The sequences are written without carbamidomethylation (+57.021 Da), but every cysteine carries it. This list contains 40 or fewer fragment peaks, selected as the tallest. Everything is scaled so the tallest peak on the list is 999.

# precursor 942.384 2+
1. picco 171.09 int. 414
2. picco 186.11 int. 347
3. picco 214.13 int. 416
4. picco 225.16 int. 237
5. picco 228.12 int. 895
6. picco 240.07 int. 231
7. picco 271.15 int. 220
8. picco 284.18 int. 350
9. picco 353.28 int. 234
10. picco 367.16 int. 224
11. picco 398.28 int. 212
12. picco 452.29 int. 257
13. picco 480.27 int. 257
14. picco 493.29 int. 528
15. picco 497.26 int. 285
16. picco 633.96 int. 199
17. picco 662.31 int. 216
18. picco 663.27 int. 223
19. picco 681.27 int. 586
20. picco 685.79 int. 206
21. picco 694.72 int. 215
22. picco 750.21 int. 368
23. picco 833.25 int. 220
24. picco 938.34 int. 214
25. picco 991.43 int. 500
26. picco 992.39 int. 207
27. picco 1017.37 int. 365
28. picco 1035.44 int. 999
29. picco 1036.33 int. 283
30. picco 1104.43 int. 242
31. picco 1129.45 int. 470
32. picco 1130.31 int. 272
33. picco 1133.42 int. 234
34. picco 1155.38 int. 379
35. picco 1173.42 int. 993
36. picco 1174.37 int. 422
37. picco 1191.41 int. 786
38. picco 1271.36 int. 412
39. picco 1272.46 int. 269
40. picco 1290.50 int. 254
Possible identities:
1. GLLNVSS[+79.9663]PSTS[+79.9663]GMGSSSR (0.55)
2. GLLNVS[+79.9663]SPSTS[+79.9663]GMGSSSR (0.20)
3. GLLNVSS[+79.9663]PST[+79.9663]SGMGSSSR (0.05)
The site of the modification is ambiguous.
Taxon: Arabidopsis thaliana
Neutral mass: 1882.753 Da
Peaks accounted for, taking the likeliest candidate:
1. picco 171.09 int. 414 b2
2. picco 186.11 int. 347 unassigned
3. picco 214.13 int. 416 unassigned
4. picco 225.16 int. 237 unassigned
5. picco 228.12 int. 895 unassigned
6. picco 240.07 int. 231 unassigned
7. picco 271.15 int. 220 unassigned
8. picco 284.18 int. 350 b3
9. picco 353.28 int. 234 unassigned
10. picco 367.16 int. 224 unassigned
11. picco 398.28 int. 212 b4
12. picco 452.29 int. 257 unassigned
13. picco 480.27 int. 257 b5-NH3
14. picco 493.29 int. 528 y5
15. picco 497.26 int. 285 b5
16. picco 633.96 int. 199 unassigned
17. picco 662.31 int. 216 unassigned
18. picco 663.27 int. 223 y7-H2O
19. picco 681.27 int. 586 y7
20. picco 685.79 int. 206 unassigned
21. picco 694.72 int. 215 y14-H3PO4^2+ or y13^2+
22. picco 750.21 int. 368 y8-H3PO4
23. picco 833.25 int. 220 unassigned
24. picco 938.34 int. 214 y10-H3PO4
25. picco 991.43 int. 500 unassigned
26. picco 992.39 int. 207 unassigned
27. picco 1017.37 int. 365 unassigned
28. picco 1035.44 int. 999 y11-H3PO4
29. picco 1036.33 int. 283 y10
30. picco 1104.43 int. 242 unassigned
31. picco 1129.45 int. 470 unassigned
32. picco 1130.31 int. 272 unassigned
33. picco 1133.42 int. 234 y11
34. picco 1155.38 int. 379 unassigned
35. picco 1173.42 int. 993 unassigned
36. picco 1174.37 int. 422 unassigned
37. picco 1191.41 int. 786 unassigned
38. picco 1271.36 int. 412 unassigned
39. picco 1272.46 int. 269 unassigned
40. picco 1290.50 int. 254 unassigned

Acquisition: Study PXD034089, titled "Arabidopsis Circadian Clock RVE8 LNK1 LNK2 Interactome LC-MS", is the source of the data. Taxonomy: Arabidopsis thaliana. Affinity purification-mass spectrometry was used to find time-of-day-specific protein interactors of the Arabidopsis circadian clock proteins RVE8, LNK1 and LNK2. HFC-tagged baits were purified from 10-day-old seedlings harvested at ZT5 and ZT9 under 12 h light:12 h dark cycles. YFP-COR27 and GFP-COR28 were also purified at ZT9. Conditions of this sample: material: seedlings; medium: half-strength Murashige and Skoog agar with 1% sucrose; setting: 12 h light:12 h dark, 22 °C; treatment: RVE8-HFC bait; genotype: RVE8p::RVE8-HFC in rve8-1 mutant; time: ZT9. The measurements were made on Orbitrap Fusion Lumos. The fragment scans are low resolution (about ±0.5 m/z).